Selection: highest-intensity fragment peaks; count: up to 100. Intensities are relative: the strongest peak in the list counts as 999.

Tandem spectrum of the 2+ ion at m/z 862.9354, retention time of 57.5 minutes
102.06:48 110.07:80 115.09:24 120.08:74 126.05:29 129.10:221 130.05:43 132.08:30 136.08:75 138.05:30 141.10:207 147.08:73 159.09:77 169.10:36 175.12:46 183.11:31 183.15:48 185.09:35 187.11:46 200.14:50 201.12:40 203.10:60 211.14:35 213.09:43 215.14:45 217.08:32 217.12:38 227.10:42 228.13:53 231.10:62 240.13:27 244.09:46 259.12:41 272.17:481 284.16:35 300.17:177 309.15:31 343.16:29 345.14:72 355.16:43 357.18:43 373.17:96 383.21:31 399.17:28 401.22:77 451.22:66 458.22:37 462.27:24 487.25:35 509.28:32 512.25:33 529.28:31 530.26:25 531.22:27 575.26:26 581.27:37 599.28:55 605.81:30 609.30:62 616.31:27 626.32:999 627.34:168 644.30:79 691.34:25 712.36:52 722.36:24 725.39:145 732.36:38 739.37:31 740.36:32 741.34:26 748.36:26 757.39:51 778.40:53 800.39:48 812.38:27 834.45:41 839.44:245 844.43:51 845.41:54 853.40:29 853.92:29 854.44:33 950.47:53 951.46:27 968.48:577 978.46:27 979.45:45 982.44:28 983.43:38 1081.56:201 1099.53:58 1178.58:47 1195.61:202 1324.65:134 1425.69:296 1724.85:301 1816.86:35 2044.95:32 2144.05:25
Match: IWTENIENVPQEPR, 99%
Calculated monoisotopic mass: 1723.8529 Da
Precursor mass error: +1.9 ppm
Cleavages seen: 12 of 13
From protein: Synemin (Synm, Q70IV5)
Organism: Mus musculus
Precursor neutral mass: 1723.856 Da
Residues whose order the peaks leave open: I1-W2
Peak labels: immonium E (102.06); immonium W (159.09); y1 (175.12); internal NI-CO (200.14); internal TE-CO (203.10); internal TE-H2O (213.09); internal EP (227.10); internal NI (228.13); internal TE (231.10); internal EN (244.09); y2 (272.17); b2 (300.17); internal ENV (343.16); internal TEN (345.14); internal PQE (355.16); internal ENI (357.18); b3-H2O (383.21); b3 (401.22); internal TENI (458.22); b4-H2O (512.25); y4 (529.28); b4 (530.26); internal WTEN (531.22); y5-NH3 (609.30); a5 (616.31); y5 (626.32); b5 (644.30); y6 (725.39); b6-H2O (739.37); b6-NH3 (740.36); b6 (757.39); y7 (839.44); parent-H2O++ (853.92); y8-H2O (950.47); y8-NH3 (951.46); y8 (968.48); y9 (1081.56); b9 (1099.53); b10-H2O (1178.58); y10 (1195.61); b11 (1324.65); y12 (1425.69); parent (1724.85)

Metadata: The biological source of the sample is Mus musculus. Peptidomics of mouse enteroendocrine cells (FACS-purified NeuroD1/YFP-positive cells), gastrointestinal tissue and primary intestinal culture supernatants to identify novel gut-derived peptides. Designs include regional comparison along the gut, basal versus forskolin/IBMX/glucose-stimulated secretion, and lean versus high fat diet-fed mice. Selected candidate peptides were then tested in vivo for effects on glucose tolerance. There was no protease digestion in this experiment. The spectra were recorded on Q Exactive.